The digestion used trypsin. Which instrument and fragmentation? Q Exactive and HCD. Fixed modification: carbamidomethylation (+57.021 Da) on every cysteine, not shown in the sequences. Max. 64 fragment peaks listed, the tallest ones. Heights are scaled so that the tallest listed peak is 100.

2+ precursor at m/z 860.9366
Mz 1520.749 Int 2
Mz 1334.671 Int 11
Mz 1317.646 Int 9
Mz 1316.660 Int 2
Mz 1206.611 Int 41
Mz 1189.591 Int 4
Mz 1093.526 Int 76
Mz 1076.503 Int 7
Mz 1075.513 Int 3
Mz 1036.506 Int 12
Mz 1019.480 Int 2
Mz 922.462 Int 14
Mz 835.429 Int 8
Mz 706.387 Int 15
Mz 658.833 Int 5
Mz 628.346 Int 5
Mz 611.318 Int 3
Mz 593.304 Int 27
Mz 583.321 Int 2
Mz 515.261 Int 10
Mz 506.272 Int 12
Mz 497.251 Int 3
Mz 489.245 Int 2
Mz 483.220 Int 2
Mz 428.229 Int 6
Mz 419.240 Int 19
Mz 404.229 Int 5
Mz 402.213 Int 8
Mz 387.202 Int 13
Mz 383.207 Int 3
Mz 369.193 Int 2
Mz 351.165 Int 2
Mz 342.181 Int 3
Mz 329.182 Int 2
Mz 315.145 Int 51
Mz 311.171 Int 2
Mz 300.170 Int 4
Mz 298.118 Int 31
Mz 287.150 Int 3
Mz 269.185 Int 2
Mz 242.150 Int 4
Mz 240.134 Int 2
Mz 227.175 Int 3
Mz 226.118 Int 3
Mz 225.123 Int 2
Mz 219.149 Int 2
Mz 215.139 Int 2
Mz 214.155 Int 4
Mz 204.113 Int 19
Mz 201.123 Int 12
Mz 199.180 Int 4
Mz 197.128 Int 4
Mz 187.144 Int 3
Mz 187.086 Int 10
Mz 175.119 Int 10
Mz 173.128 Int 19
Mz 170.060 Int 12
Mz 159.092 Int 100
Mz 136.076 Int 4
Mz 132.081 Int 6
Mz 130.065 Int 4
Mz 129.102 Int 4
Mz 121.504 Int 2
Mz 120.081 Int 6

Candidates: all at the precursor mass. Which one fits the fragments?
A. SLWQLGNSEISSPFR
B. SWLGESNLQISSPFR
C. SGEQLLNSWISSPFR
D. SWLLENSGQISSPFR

A

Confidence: 99%
Fragment annotation: 175.119: y1 +R, 419.240: y3 +PF, 506.272: y4 +S, 593.304: y5 +S, 706.387: y6 +I, 835.429: y7 +E, 922.462: y8 +S, 1036.506: y9 +N, 1093.526: y10 +G, 1206.611: y11 +L, 1334.671: y12 +Q, 1520.749: y13 +W, 201.123: b2 +SL, 387.202: b3 +W, 515.261: b4 +Q, 628.346: b5 +L, 402.213: y3-NH3, 489.245: y4-NH3, 1019.480: y9-NH3, 1075.513: y10-H2O, 1076.503: y10-NH3, 1189.591: y11-NH3, 1316.660: y12-H2O, 1317.646: y12-NH3, 658.833: y12-H2O 2+, 369.193: b3-H2O, 497.251: b4-H2O, 611.318: b5-NH3, 173.128: a2, 214.155: internal-QL-CO, 242.150: internal-QL, 287.150: internal-WQ-CO, 300.170: internal-LW, 315.145: internal-WQ, 428.229: internal-LWQ, 120.081: F immonium, 159.092: W immonium